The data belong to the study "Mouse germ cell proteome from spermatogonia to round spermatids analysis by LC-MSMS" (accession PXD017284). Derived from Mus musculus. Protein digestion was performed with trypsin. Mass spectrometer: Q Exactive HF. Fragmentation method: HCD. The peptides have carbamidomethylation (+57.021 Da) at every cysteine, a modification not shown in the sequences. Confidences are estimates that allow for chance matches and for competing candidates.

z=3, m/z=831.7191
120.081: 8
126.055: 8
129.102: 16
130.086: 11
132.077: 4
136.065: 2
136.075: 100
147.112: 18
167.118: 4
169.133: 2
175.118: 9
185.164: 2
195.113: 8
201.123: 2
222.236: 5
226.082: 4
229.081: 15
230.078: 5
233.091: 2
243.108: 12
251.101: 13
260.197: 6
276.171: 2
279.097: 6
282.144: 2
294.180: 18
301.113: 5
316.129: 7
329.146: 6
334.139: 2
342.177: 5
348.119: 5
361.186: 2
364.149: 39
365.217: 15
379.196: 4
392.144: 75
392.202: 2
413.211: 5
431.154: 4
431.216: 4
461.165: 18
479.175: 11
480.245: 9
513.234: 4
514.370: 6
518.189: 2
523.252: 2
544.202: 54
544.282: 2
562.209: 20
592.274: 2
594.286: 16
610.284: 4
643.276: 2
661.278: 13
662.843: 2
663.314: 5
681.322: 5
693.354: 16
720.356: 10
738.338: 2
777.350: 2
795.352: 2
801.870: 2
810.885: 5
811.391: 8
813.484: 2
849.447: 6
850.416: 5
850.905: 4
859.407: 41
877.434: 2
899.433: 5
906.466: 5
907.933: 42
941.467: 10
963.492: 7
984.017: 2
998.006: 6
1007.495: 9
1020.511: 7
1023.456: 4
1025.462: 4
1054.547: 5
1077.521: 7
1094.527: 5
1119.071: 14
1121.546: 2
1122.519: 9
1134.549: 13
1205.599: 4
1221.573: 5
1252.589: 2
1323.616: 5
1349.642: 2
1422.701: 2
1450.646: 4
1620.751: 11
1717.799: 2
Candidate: [Acetyl]-ADYSTVPPPSSGSAGGGGGGVVNDAFK
Assignment confidence: very high, 99%
Molecular formula: C107H161N29O40
Calculated monoisotopic mass: 2492.1456 Da
Protein match: Far upstream element-binding protein 1 (Fubp1, Q91WJ8)
Position in protein: 2-28
Taxon: Mus musculus
Measured neutral mass: 2492.135 Da
Order not fixed by the main ion series: A1-D2, T5-V6, P9-S11, G12-S13, G20-V21
Annotated peaks: 120.08 imm. F; 129.10 y1-H2O; 130.09 y1-NH3; 136.08 imm. Y; 147.11 y1; 167.12 internal PP-CO; 195.11 internal PP; 201.12 internal TV; 229.08 b2; 230.08 internal ND; 233.09 internal YS-H2O; 243.11 internal AGGG; 251.10 internal YS; 276.17 y2-H2O; 279.10 internal DY; 282.14 internal PPS; 294.18 y2; 301.11 internal NDA; 329.15 internal VND; 334.14 internal DAF; 364.15 a3; 365.22 y3; 379.20 internal PPPS; 392.14 b3; 461.17 b4-H2O; 479.18 b4; 480.25 y4; 523.25 internal PPPSSG; 562.21 b5-H2O; 594.29 y5; 661.28 b6-H2O; 693.35 y6; 801.87 y19-H2O 2+; 810.89 y19 2+; 811.39 y19 2+ 13C; 849.45 y8; 859.41 y20 2+; 906.47 y9; 907.93 y21 2+; 963.49 y10; 1020.51 y11; 1077.52 y12; 1134.55 y13; 1205.60 y14; 1349.64 y16; 1620.75 y19; 1717.80 y20